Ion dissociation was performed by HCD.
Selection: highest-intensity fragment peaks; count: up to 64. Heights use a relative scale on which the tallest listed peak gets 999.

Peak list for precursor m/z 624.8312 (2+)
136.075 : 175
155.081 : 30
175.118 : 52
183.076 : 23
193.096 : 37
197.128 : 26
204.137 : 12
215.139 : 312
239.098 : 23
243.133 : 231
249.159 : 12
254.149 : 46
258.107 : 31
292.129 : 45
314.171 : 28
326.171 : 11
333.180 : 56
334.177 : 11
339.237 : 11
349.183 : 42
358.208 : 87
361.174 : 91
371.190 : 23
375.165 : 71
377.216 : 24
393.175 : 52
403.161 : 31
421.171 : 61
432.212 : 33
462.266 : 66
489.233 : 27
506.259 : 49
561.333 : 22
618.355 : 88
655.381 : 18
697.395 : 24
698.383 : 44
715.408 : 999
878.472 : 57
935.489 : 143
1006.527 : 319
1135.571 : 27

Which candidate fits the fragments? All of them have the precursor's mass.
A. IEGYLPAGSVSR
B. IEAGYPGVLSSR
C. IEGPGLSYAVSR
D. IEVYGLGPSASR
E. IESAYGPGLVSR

B, i.e. IEAGYPGVLSSR.

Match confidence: 99%
What each peak is: Imm-Y at 136.075, int. PG at 155.081, y1 at 175.118, a2 at 215.139, b2 at 243.133, int. PGV at 254.149, int. EAG at 258.107, int. AGY at 292.129, b3 at 314.171, y3 at 349.183, y7²⁺ at 358.208, b4 at 371.190, int. GYPG at 375.165, int. EAGY at 421.171, y4 at 462.266, y5 at 561.333, y6 at 618.355, y7-H2O at 697.395, y7-NH3 at 698.383, y7 at 715.408, y8 at 878.472, y9 at 935.489, y10 at 1006.527, y11 at 1135.571